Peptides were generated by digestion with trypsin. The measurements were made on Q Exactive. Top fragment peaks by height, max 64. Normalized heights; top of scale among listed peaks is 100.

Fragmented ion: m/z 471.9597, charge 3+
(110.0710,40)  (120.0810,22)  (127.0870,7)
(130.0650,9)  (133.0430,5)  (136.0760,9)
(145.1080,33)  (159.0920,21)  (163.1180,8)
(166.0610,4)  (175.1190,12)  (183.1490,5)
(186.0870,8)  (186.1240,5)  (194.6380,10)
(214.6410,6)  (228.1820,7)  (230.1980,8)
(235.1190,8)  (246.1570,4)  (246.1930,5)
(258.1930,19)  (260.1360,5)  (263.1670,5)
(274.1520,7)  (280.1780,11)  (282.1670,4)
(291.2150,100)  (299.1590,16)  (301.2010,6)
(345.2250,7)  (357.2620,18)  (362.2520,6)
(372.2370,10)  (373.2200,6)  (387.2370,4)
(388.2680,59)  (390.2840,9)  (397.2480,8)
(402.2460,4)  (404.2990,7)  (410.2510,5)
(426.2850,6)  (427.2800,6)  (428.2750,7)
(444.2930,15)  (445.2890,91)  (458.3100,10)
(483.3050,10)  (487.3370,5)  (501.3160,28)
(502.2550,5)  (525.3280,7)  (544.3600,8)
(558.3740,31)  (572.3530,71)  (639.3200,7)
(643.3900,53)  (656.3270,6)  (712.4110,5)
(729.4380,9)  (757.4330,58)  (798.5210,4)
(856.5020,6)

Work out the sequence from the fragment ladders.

With a charge of 3+, the precursor at m/z 471.9597 amounts to 1412.857 Da as a neutral molecule.

We read the y series from the C-terminus, starting from water plus a proton (19.018):
y1 291.2150: +272.1972 = K(+144.10)
y2 388.2680: +97.0530 = P
y3 445.2890: +57.0210 = G
y4 558.3740: +113.0850 = L/I
Taking the last y ion from MH+ leaves 855.49 = a stretch of undetermined residues

The b series is read from the N-terminus and starts from a proton (1.007):
b1 258.1930: +257.1857 = L/I with the terminal +144.10
b2 357.2620: +99.0690 = V
b3 444.2930: +87.0310 = S
b4 501.3160: +57.0230 = G
b5 572.3530: +71.0370 = A
b6 643.3900: +71.0370 = A
b7 757.4330: +114.0430 = N
b8 856.5020: +99.0690 = V

It matches (+144.10)-IVSGAANVIGPK(+144.10), which is 1412.859 Da by calculation. Caveat: nothing in these steps tells L from I.

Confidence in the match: 99%
Peak labels: y1 (291.22); y2 (388.27); y2 2+ (194.64); y3 (445.29); y4 (558.37); b1 (258.19); b2 (357.26); b3 (444.29); b4 (501.32); b5 (572.35); b6 (643.39); b7 (757.43); b8 (856.50); y2-NH3 2+ (186.12); y3-H2O (427.28); b3-H2O (426.29); b4-H2O (483.31); a1 (230.20); a5 (544.36); a7 (729.44); internal-AN (186.09); cleaved tag (145.11)